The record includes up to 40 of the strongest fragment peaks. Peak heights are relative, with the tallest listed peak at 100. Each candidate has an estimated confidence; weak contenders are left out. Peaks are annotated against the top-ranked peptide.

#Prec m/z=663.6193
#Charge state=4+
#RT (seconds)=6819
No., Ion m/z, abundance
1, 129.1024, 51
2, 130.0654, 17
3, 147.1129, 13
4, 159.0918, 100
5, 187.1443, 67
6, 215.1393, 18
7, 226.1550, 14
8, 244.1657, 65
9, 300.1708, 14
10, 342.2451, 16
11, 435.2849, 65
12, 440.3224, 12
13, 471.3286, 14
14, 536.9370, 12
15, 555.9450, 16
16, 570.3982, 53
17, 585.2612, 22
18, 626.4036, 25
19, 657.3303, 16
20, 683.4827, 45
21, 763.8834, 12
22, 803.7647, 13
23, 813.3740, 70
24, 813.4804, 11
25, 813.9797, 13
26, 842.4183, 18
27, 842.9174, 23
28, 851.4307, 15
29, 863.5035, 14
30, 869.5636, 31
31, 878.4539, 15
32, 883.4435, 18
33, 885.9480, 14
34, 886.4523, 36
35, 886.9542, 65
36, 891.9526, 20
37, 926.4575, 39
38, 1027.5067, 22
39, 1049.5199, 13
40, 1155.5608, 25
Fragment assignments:
147.1129,y_1 +K
244.1657,y_2 +P
471.3286,y_4 +KV
570.3982,y_5 +V
683.4827,y_6 +L
342.2451,y_6²⁺
869.5636,y_7 +W
435.2849,y_7²⁺
863.5035,y_16²⁺
585.2612,b_5
813.3740,b_7 +LD
926.4575,b_8 +L
1027.5067,b_9 +T
1155.5608,b_11 +GA
842.4183,b_16²⁺
891.9526,b_17²⁺ +V
129.1024,y_1-H2O
226.1550,y_2-H2O
883.4435,b_17-NH3²⁺
187.1443,int LT-CO
215.1393,int LT
300.1708,int WL
440.3224,int LVKV
159.0918,immonium W
842.9174,b_16²⁺+i
What it could be:
1) [Acetyl]-AERGELDLTGAKQNTGVWLVKVPK | secure
Chemical formula: C118H195N33O36
Theoretical neutral mass: 2650.4443 Da
Backbone bonds with an ion: 12 of 23
Precursor neutral mass: 2650.448 Da
Residues the ladder does not order: A1-E5, L6-D7, G10-A11, K12-G16, K21-V22

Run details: Source organism: Homo sapiens. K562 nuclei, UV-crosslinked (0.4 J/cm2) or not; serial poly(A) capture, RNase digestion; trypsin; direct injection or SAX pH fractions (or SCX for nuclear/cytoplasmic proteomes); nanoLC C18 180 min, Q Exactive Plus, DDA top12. Experimental condition: strain: K562; material: cytoplasmic fraction; extract: total protein; method: nanoLC-MS/MS Q Exactive Plus, data-dependent. Digestion of the proteins employed trypsin. For these spectra the fragmentation method was HCD.